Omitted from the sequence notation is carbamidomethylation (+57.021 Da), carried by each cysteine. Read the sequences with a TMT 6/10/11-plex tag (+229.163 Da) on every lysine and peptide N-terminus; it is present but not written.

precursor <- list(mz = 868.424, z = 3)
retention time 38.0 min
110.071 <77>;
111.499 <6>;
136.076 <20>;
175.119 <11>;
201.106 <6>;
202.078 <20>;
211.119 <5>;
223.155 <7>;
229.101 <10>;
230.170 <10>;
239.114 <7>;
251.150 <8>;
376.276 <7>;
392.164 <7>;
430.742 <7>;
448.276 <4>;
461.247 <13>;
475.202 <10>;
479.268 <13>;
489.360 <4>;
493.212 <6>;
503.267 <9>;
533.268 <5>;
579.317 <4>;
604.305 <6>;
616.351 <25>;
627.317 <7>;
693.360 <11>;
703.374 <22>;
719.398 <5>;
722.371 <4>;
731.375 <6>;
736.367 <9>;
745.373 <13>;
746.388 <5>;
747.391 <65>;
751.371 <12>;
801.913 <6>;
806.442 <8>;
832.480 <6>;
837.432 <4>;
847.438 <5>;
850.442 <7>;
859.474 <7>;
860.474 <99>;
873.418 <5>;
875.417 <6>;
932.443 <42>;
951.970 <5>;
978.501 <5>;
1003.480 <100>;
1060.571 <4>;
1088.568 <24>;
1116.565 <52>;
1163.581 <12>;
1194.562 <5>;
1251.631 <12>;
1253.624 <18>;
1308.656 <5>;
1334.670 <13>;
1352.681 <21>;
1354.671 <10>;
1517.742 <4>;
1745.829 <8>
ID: FAMNLTDDGM[Oxidation]VGQQVFAGEATR
P(correct): 90%
Modifications: oxidation on M10 | Molecular formula: C108[13C]4H176N29[15N]O37S2 | Calculated mass: 2602.2359 Da | Share of listed intensity explained: 11% | Cleavages seen: 12 of 21 | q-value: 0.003 | Observed mass: 2602.250 Da | Order taken from the database: F1-A2, T6-G9, M10-V11, G12-Q13, G18-T21
Assignments:
175.119: y1+
230.170: intact tag
448.276: b2+
533.268: y5+
579.317: b3+
604.305: y6+
693.360: b4+
751.371: y7+
806.442: b5+
850.442: y8+
978.501: y9+
1163.581: y11+
1194.562: b9+
1517.742: y15-CH4SO+

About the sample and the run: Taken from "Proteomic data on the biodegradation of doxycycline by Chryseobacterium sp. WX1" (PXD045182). Origin (species): Chryseobacterium sp. P567. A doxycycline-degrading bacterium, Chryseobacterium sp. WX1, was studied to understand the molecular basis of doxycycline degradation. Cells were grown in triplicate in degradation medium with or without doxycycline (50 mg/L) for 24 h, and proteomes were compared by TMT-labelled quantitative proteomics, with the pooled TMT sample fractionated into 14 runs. The sample: strain: WX1; material: cells; time: 24 h; medium: doxycycline degradation medium. The digestion used trypsin. How were the spectra acquired? On Orbitrap Exploris 480, using HCD.